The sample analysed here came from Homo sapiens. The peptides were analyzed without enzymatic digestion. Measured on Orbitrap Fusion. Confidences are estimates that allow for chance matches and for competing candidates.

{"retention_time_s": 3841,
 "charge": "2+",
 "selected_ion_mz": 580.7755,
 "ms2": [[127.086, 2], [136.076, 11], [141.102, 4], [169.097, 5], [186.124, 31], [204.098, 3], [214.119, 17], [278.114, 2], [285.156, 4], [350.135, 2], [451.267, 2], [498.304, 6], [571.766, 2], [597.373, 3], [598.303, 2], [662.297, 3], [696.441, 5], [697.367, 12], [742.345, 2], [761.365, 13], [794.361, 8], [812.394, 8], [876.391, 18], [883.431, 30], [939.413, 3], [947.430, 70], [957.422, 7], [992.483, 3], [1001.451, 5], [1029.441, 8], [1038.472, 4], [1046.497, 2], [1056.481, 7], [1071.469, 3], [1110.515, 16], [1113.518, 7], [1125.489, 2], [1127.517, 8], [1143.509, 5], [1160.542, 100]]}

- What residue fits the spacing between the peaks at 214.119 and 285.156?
  The interval measures 71.037 and matches alanine (A), residue mass 71.037.

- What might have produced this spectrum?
  NVADYM[+15.9949]RYL (0.99)

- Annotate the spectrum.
  Imm-Y (136.076), a2 (186.124), b2 (214.119), b3 (285.156), int ADY (350.135), y3 (451.267), prec-H2O^2+ (571.766), y4 (598.303), y5-CH4SO (697.367), y5 (761.365), y6-CH4SO (812.394), y6 (876.391), y7-CH4SO (883.431), y7 (947.430), a8 (1001.451), b8 (1029.441), y8 (1046.497), prec (1160.542)

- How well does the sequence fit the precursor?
  The m/z calculates to 580.7739, so the error is +2.8 ppm.